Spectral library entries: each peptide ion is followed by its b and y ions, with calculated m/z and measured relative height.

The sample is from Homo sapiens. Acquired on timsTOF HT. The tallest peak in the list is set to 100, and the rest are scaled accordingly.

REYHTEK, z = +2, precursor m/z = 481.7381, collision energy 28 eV
276.155:44 (y_2)
286.151:60 (b_2)
377.203:55 (y_3)
449.214:43 (b_3)
514.262:50 (y_4)
586.273:33 (b_4)
677.325:81 (y_5)
687.321:81 (b_5)
806.368:28 (y_6)
816.363:100 (b_6)

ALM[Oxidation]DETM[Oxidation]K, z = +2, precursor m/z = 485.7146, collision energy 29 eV
294.148:16 (y_2)
395.196:60 (y_3)
524.238:36 (y_4)
576.233:7 (b_5)
639.265:42 (y_5)
677.281:9 (b_6)
786.301:100 (y_6)
899.385:15 (y_7)

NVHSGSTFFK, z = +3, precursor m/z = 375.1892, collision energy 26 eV
221.128:19 (y_3++)
294.181:100 (y_2)
351.178:30 (b_3)
438.210:22 (b_4)
441.250:64 (y_3)
455.725:39 (y_8++)
495.231:47 (b_5)
542.297:60 (y_4)
582.263:26 (b_6)
629.329:23 (y_5)
686.351:19 (y_6)
773.383:63 (y_7)

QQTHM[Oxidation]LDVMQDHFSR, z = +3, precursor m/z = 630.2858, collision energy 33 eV
257.124:48 (b_2)
262.151:30 (y_2)
273.643:53 (y_4++)
395.186:59 (y_6++)
409.219:45 (y_3)
435.692:50 (b_7++)
460.706:100 (y_7++)
485.227:48 (b_8++)
495.231:47 (b_4)
510.240:36 (y_8++)
546.278:68 (y_4)
624.296:49 (y_10++)
642.266:30 (b_5)
661.305:39 (y_5)
672.290:35 (b_11++)
697.813:51 (y_11++)
789.364:40 (y_6)
816.867:22 (y_13++)
870.377:26 (b_7)
920.404:66 (y_7)
969.446:29 (b_8)
1019.473:26 (y_8)
1100.486:28 (b_9)
1134.500:38 (y_9)
1247.584:41 (y_10)

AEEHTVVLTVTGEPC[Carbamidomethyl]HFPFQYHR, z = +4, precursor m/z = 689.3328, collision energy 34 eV
312.178:20 (y_2)
467.188:23 (b_4)
475.241:20 (y_3)
490.756:26 (b_9++)
497.748:31 (y_7++)
566.278:25 (y_8++)
568.236:36 (b_5)
667.305:23 (b_6)
694.819:27 (y_10++)
750.368:17 (y_5)
766.373:75 (b_7)
787.852:100 (y_12++)
838.375:46 (y_13++)
847.421:26 (y_6)
879.457:39 (b_8)
887.910:28 (y_14++)
938.433:40 (y_15++)
994.489:31 (y_7)
1131.548:26 (y_8)
1291.579:18 (y_9)

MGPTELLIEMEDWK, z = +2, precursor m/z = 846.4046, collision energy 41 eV
286.122:18 (b_3)
333.192:33 (y_2)
387.170:12 (b_4)
448.219:24 (y_3)
516.212:39 (b_5)
577.262:23 (y_4)
629.296:38 (b_6)
708.302:59 (y_5)
742.380:76 (b_7)
837.345:64 (y_6)
855.464:17 (b_8)
950.429:100 (y_7)
984.507:9 (b_9)
1063.513:29 (y_8)
1115.547:5 (b_10)
1176.597:40 (y_9)
1244.590:10 (b_11)
1305.640:16 (y_10)
1359.617:13 (b_12)
1406.687:8 (y_11)
1503.740:4 (y_12)
1545.696:4 (b_13)
1560.761:7 (y_13)